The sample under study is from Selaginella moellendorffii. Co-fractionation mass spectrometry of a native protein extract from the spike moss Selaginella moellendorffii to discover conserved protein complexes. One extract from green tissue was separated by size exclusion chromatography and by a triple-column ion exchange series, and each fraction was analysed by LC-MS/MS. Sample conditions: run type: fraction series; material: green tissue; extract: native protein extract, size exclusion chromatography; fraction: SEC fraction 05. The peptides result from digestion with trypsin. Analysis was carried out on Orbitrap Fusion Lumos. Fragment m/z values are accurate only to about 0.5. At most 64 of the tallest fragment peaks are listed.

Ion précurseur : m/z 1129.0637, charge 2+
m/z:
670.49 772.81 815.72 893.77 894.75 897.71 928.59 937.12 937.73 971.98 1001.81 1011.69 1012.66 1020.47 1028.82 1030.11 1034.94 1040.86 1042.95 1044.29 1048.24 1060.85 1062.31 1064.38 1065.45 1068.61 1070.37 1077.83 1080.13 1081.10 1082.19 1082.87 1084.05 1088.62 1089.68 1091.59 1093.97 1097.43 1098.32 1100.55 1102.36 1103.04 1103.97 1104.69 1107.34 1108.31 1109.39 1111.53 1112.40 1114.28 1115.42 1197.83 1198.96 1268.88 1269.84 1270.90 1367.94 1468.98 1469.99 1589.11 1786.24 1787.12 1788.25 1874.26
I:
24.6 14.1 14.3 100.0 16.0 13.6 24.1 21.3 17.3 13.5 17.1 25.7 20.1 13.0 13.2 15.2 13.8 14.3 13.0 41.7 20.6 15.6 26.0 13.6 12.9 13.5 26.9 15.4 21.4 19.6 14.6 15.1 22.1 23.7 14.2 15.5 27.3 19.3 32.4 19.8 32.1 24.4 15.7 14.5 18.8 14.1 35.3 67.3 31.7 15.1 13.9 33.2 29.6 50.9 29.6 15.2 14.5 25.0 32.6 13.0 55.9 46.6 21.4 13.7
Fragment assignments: 670.49 = y6; 897.71 = y8 +NL; 1011.69 = y9 +N; 1197.83 = y10 +W; 1268.88 = y11 +A; 1367.94 = y12 +V; 1468.98 = y13 +T; 1786.24 = y16 +PGY; 893.77 = y16(2+); 937.12 = y17(2+) +S; 1044.29 = y19(2+) +TL; 1093.97 = y20(2+) +V; 1060.85 = b11; 1012.66 = y9 M+1; 1198.96 = y10 M+1; 1269.84 = y11 M+1; 1787.12 = y16 M+1
Peptide call: AVTLSPGYTVAWNNLGSSYEK [very high, 99%]
Molecular formula: C102H153N25O33
Explained intensity: 38%
Cleavages seen: 11 of 20
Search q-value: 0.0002
Source protein: Uncharacterized protein (SELMODRAFT_136122, D8RCT4)
Organism: Selaginella moellendorffii
Residues whose order the peaks leave open: T3-L4, P6-Y8, N14-L15, G16-K21